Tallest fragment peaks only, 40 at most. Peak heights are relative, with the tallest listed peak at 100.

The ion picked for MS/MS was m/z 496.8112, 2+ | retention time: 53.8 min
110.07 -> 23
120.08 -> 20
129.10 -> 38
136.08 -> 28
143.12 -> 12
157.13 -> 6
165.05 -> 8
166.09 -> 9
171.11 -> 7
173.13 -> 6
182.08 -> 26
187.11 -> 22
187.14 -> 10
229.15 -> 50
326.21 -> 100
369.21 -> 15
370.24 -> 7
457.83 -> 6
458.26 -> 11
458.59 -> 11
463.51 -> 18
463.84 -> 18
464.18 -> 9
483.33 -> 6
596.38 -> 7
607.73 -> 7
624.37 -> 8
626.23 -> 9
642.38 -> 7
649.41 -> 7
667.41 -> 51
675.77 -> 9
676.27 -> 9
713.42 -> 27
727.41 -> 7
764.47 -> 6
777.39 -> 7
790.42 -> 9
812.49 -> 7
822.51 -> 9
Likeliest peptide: AVKPTVAPPL
Match confidence: 90%
Modifications: none | Calculated mass: 991.6066 Da | Precursor error: +1.2 ppm | Matched intensity: 40% | Organism: Homo sapiens
Marked peaks:
- a(2), 143.12
- b(2), 171.11
- y(2), 229.15
- y(3), 326.21
- int PTVA, 369.21
- b(6), 596.38
- b(7)-H2O, 649.41
- b(7), 667.41
- b(8), 764.47
- y(8), 822.51

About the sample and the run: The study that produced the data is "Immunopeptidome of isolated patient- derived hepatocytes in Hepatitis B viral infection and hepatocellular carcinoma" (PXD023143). The sample was prepared from Homo sapiens. Recorded for this sample: extract: HLA-I bound peptides (immunoprecipitation). The peptides were analyzed without enzymatic digestion. Instrument and fragmentation method: Orbitrap Fusion Lumos, HCD.